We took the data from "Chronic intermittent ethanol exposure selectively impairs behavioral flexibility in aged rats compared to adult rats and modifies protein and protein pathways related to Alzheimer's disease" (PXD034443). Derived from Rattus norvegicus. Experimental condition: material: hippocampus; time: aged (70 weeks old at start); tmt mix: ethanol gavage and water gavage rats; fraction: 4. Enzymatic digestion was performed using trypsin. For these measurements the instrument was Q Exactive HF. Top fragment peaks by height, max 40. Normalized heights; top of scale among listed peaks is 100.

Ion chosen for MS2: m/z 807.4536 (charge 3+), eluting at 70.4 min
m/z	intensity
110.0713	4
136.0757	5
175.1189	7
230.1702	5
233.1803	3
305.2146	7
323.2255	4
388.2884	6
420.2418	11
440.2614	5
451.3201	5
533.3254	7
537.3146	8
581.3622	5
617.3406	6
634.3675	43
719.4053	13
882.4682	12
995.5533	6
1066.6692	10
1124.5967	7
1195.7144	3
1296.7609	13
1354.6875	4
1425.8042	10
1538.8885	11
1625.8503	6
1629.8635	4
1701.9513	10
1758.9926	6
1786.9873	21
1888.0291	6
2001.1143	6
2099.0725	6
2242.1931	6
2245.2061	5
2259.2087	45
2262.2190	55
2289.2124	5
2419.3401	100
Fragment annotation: 175.1189 y1; 440.2614 y4; 537.3146 y5; 634.3675 y6; 1066.6692 y7; 1195.7144 y8; 1296.7609 y9; 1425.8042 y10; 1538.8885 y11; 1701.9513 y12; 1888.0291 y13; 2001.1143 y14; 420.2418 b1; 533.3254 b2; 719.4053 b3; 882.4682 b4; 995.5533 b5; 1124.5967 b6; 1354.6875 b8; 1786.9873 b9; 617.3406 y6-NH3; 1758.9926 a9; 136.0757 Imm-Y; 305.2146 whole tag
Call: (tmtpro)-DLWYLETEK(tmtpro)PPPPAR, confident
Elemental formula: C101[13C]14H176N22[15N]4O30
Theoretical neutral mass: 2419.3397 Da
Error: -0.3 ppm
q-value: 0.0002
From protein: Host cell factor 1 (Hcfc1, D3ZN95)
Position in protein: 355-369
Organism: Rattus norvegicus